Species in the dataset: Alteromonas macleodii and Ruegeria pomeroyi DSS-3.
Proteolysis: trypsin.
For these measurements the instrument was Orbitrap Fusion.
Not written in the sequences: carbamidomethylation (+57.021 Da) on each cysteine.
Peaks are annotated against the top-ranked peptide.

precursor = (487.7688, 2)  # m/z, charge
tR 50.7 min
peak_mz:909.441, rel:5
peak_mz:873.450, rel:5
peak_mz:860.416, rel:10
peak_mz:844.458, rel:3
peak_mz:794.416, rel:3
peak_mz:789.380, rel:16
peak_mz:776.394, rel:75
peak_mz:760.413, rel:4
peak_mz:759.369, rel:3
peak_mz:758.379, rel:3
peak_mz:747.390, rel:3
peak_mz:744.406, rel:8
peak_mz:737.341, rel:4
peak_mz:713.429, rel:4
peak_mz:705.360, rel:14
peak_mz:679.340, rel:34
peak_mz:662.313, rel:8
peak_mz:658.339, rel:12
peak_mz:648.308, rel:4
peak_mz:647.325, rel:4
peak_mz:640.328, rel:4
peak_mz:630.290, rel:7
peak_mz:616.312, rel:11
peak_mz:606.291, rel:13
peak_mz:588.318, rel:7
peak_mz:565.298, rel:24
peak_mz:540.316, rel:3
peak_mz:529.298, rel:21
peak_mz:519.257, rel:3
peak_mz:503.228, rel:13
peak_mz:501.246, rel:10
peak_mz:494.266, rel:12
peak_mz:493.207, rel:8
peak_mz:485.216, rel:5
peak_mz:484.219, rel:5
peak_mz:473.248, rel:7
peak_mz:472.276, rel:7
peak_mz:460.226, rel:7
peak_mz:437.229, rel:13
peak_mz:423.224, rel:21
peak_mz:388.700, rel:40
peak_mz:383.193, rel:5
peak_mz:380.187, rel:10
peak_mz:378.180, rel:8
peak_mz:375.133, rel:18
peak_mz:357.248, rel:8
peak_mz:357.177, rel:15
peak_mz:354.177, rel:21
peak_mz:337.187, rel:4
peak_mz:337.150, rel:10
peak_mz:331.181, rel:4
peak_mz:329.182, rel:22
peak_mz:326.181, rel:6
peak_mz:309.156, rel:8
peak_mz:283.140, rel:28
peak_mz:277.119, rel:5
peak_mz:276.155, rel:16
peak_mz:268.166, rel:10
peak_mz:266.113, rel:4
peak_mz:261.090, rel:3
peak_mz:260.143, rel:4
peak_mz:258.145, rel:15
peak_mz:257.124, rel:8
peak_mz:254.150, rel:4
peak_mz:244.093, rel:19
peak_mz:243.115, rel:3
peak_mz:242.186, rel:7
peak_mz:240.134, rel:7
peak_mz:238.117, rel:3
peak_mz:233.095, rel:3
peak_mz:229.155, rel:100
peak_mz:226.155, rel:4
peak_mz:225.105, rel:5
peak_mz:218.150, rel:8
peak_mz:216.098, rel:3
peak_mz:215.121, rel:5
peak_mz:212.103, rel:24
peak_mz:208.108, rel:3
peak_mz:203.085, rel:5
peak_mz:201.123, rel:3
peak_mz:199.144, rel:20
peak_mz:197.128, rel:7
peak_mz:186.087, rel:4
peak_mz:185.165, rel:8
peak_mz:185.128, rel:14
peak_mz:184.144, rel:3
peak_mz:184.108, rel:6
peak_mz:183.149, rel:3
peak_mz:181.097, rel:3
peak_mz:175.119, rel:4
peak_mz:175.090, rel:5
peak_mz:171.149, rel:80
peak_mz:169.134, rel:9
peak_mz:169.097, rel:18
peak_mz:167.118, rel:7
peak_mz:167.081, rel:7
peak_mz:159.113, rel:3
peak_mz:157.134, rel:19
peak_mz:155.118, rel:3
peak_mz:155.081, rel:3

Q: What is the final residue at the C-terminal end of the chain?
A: Lysine (K).

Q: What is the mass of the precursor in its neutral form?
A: Take the m/z, subtract 1.00728, multiply what remains by 2, and you get 973.523 Da.

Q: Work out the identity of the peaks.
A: 276.155 is y2; 423.224 is y3; 494.266 is y4; 565.298 is y5; 679.340 is y6; 776.394 is y7; 388.700 is y7++; 199.144 is b2; 258.145 is y2-H2O; 662.313 is y6-NH3; 758.379 is y7-H2O; 759.369 is y7-NH3; 380.187 is y7-NH3++; 171.149 is a2; 257.124 is internal NAA; 283.140 is internal PNA; 354.177 is internal PNAA; 501.246 is internal PNAAF; 630.290 is internal PNAAFE

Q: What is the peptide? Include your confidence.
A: VVPNAAFEK (firm, 99%)
Probably mixed in: KMAGDIKPL (2+, m/z 486.78): 229.155 is y2; 260.143 is b2; 331.181 is b3; 357.248 is y3; 503.228 is b5; 616.312 is b6; 744.406 is b7; 844.458 is y8